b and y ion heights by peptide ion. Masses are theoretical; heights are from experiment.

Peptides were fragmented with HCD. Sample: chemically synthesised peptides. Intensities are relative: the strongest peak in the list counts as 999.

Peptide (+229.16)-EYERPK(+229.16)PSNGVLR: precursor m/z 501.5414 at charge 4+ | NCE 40
175.119	999	y(1)
288.203	90	y(2)
359.213	350	b(1)
371.714	40	y(7)(2+)
387.271	80	y(3)
404.214	200	b(4)(2+)
421.248	60	b(6)(3+)
444.293	160	y(4)
451.616	120	y(10)(3+)
482.610	70	b(8)(3+)
494.630	20	y(11)(3+)
520.624	140	b(9)(3+)
522.276	420	b(2)
539.631	390	b(10)(3+)
548.984	160	y(12)(3+)
550.343	100	y(8)(2+)
558.336	170	y(5)
572.654	190	b(11)(3+)
598.869	559	y(9)(2+)
610.349	250	b(12)(3+)
645.368	220	y(6)
651.319	340	b(3)
742.421	709	y(7)
808.943	190	b(10)(2+)
822.973	70	y(12)(2+)
858.478	30	b(11)(2+)
904.473	80	b(5)

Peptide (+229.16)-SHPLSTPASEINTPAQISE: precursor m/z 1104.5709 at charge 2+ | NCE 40
148.060	50	y(1)
235.092	110	y(2)
317.202	300	b(1)
454.261	999	b(2)
476.235	10	y(4)
551.314	100	b(3)
554.303	70	b(9)(2+)
618.825	190	b(10)(2+)
644.325	40	y(6)
664.398	370	b(4)
675.367	30	b(11)(2+)
732.388	50	b(12)(2+)
751.430	240	b(5)
852.478	330	b(6)
1020.568	80	b(8)
1107.600	40	b(9)
1236.642	110	b(10)
1349.726	30	b(11)
1463.769	30	b(12)

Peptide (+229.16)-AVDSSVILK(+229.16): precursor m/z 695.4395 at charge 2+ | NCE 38
301.207	999	b(1)
376.276	929	y(1)
400.276	230	b(2)
489.360	370	y(2)
515.303	569	b(3)
602.335	90	b(4)
602.444	220	y(3)
689.367	220	b(5)
701.512	60	y(4)
788.435	250	b(6)
875.576	200	y(6)
901.519	210	b(7)
990.603	90	y(7)
1014.603	100	b(8)
1089.672	100	y(8)

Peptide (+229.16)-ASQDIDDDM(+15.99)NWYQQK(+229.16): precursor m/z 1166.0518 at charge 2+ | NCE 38
301.207	380	b(1)
376.276	549	y(1)
388.239	240	b(2)
504.334	420	y(2)
516.298	190	b(3)
631.325	999	b(4)
736.838	20	y(9)(2+)
744.409	160	b(5)
795.456	320	y(4)
859.436	310	b(6)
974.463	260	b(7)
981.536	100	y(5)
1089.490	300	b(8)
1095.578	70	y(6)
1236.525	10	b(9)
1350.568	20	b(10)

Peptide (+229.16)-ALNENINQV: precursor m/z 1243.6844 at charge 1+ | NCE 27
301.207	150	b(1)
360.188	40	y(3)
414.291	250	b(2)
473.272	10	y(4)
528.334	220	b(3)
587.315	10	y(5)
657.377	500	b(4)
771.420	719	b(5)
830.400	30	y(7)
884.504	999	b(6)
943.484	40	y(8)
998.547	519	b(7)
1126.605	629	b(8)

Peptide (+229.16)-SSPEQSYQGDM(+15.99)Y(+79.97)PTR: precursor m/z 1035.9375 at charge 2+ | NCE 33
175.119	340	y(1)
317.202	569	b(1)
373.219	420	y(3)
404.234	999	b(2)
616.249	80	y(4)
630.330	340	b(4)
758.388	280	b(5)
763.284	500	y(5)
845.420	200	b(6)
935.333	70	y(7)
1008.484	180	b(7)
1136.542	180	b(8)
1193.564	50	b(9)
1226.455	50	y(9)
1308.591	430	b(10)

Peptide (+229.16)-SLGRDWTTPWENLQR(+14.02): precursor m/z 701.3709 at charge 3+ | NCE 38
189.135	999	y(1)
317.193	200	y(2)
322.208	180	b(4)(2+)
379.722	779	b(5)(2+)
430.225	20	y(6)(2+)
430.286	150	b(2)
472.761	70	b(6)(2+)
478.751	300	y(7)(2+)
487.308	90	b(3)
523.285	120	b(7)(2+)
529.275	70	y(8)(2+)
544.320	340	y(4)
573.809	450	b(8)(2+)
622.335	50	b(9)(2+)
643.409	20	b(4)
673.363	330	y(5)
715.375	340	b(10)(2+)
758.436	60	b(5)
779.896	450	b(11)(2+)
836.918	599	b(12)(2+)
859.442	250	y(6)
893.460	160	b(13)(2+)
944.515	30	b(6)
956.495	839	y(7)
957.489	450	b(14)(2+)
1045.563	30	b(7)
1057.542	150	y(8)
1146.610	50	b(8)
1158.590	80	y(9)
1344.670	140	y(10)
1459.696	40	y(11)

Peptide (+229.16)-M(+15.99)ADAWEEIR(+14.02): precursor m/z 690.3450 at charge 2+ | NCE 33
189.135	500	y(1)
302.219	999	y(2)
377.206	90	b(1)
431.261	150	y(3)
448.243	30	b(2)
560.304	30	y(4)
563.270	140	b(3)
634.307	70	b(4)
746.383	40	y(5)
817.420	340	y(6)
820.386	70	b(5)
932.447	50	y(7)
949.429	50	b(6)
1003.484	130	y(8)
1078.471	140	b(7)
1191.555	40	b(8)

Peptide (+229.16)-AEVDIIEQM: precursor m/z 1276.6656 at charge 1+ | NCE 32
301.207	50	b(1)
430.250	180	b(2)
529.318	120	b(3)
644.345	999	b(4)
757.429	549	b(5)
870.513	380	b(6)
999.556	310	b(7)
1127.615	130	b(8)

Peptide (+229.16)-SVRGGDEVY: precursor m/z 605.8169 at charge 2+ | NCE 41
182.081	140	y(1)
281.150	20	y(2)
315.200	20	b(4)(2+)
317.202	60	b(1)
343.711	20	b(5)(2+)
401.224	999	b(6)(2+)
416.271	100	b(2)
465.746	380	b(7)(2+)
515.280	50	b(8)(2+)
686.415	20	b(5)
795.363	10	y(7)
801.442	180	b(6)
894.432	30	y(8)
930.484	110	b(7)
1029.553	20	b(8)

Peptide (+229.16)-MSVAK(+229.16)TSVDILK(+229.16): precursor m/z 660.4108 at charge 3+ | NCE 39
361.211	330	b(1)
376.276	729	y(1)
448.243	440	b(2)
488.307	160	b(5)(2+)
489.360	420	y(2)
538.831	110	b(6)(2+)
547.311	340	b(3)
582.347	180	b(7)(2+)
602.444	490	y(3)
618.348	320	b(4)
631.881	50	b(8)(2+)
681.442	40	y(8)(2+)
689.394	999	b(9)(2+)
716.961	50	y(9)(2+)
717.471	260	y(4)
745.936	100	b(10)(2+)
766.495	20	y(10)(2+)
802.478	60	b(11)(2+)
810.011	110	y(11)(2+)
816.539	110	y(5)
903.571	220	y(6)
975.606	50	b(5)
1004.619	200	y(7)
1076.654	50	b(6)
1163.686	110	b(7)
1262.754	20	b(8)
1377.781	120	b(9)
1490.865	20	b(10)

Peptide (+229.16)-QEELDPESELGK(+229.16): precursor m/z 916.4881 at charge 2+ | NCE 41
358.229	539	b(1)
376.276	280	y(1)
433.297	480	y(2)
487.271	539	b(2)
546.381	300	y(3)
616.314	689	b(3)
675.424	100	y(4)
729.398	200	b(4)
762.456	210	y(5)
844.425	999	b(5)
891.498	50	y(6)
988.551	569	y(7)
1070.520	50	b(7)
1103.578	40	y(8)
1157.552	20	b(8)
1216.662	20	y(9)
1286.595	30	b(9)
1399.679	10	b(10)

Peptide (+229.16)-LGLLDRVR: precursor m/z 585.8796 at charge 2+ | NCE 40
175.119	899	y(1)
274.187	200	y(2)
343.254	330	b(1)
400.276	280	b(2)
430.288	440	y(3)
449.290	220	b(6)(2+)
498.824	210	b(7)(2+)
513.360	999	b(3)
626.444	210	b(4)
741.471	539	b(5)
828.505	80	y(7)

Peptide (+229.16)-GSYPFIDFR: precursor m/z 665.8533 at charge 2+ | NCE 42
175.119	220	y(1)
287.192	60	b(1)
322.187	999	y(2)
374.224	170	b(2)
437.214	20	y(3)
537.287	220	b(3)
634.340	20	b(4)
781.408	60	b(5)
794.420	20	y(6)
1009.519	40	b(7)